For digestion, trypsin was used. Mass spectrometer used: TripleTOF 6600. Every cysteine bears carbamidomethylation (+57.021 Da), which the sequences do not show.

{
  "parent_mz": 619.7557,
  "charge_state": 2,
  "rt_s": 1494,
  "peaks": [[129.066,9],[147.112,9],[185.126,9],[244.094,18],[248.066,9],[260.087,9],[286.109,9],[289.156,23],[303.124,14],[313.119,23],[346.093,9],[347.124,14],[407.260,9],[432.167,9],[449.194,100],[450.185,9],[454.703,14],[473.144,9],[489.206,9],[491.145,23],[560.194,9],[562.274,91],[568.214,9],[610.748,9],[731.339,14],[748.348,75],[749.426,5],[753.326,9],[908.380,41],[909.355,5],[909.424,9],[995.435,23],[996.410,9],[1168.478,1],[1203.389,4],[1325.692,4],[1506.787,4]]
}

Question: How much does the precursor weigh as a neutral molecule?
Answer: Using (m/z − 1.00728) × 2, the mass is 1237.497 Da.

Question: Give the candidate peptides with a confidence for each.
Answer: AGDSCWLCGGR
ID confidence: 99%

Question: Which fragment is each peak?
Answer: [(129.066, "b2"), (244.094, "b3"), (260.087, "int GDS"), (289.156, "y3"), (313.119, "b4-H2O"), (432.167, "y4-NH3"), (449.194, "y4"), (454.703, "y7++"), (473.144, "b5-H2O"), (489.206, "y8-H2O++"), (562.274, "y5"), (610.748, "precursor-H2O++"), (731.339, "y6-NH3"), (748.348, "y6"), (908.380, "y7"), (995.435, "y8")]

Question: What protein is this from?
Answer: Uncharacterized protein LOC101494181 (LOC101494181, A0A1S2YA91), residues 112 to 122.

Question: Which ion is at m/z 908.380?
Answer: At m/z 908.380: y7, corresponding to the last 7 residues (CWLCGGR), charge 1+.